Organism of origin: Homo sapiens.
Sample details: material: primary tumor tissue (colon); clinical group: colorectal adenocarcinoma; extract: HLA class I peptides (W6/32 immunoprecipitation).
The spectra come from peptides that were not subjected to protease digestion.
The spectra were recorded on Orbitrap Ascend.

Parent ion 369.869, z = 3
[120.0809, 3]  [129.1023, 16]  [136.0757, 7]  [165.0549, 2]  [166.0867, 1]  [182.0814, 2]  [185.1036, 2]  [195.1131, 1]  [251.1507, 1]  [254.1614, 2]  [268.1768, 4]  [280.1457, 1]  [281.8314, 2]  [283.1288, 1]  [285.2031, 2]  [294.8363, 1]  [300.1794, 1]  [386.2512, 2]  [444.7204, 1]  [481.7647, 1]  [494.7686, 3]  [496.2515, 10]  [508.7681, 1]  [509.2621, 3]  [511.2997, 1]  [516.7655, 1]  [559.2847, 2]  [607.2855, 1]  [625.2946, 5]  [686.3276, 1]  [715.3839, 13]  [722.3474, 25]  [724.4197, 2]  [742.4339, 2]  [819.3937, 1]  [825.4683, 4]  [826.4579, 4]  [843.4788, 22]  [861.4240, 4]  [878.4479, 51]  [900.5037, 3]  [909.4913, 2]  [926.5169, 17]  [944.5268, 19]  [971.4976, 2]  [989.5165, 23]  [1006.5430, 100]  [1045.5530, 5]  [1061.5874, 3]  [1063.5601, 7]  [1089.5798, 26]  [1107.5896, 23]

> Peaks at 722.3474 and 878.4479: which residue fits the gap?
The residue mass of arginine (R) is 156.1011, which matches the gap of 156.1005.

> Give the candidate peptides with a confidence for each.
TKRPEGRTY (confidence 0.99)

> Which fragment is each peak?
136.0757: Y immonium, 182.0814: y1, 254.1614: internal RP, 283.1288: y2, 285.2031: internal KR, 386.2512: b3, 494.7686: y8-H2O(2+), 496.2515: y4, 511.2997: internal KRPE, 607.2855: y5-H2O, 625.2946: y5, 722.3474: y6, 825.4683: b7, 861.4240: y7-NH3, 878.4479: y7, 909.4913: b8-NH3, 926.5169: b8, 989.5165: y8-NH3, 1006.5430: y8, 1107.5896: p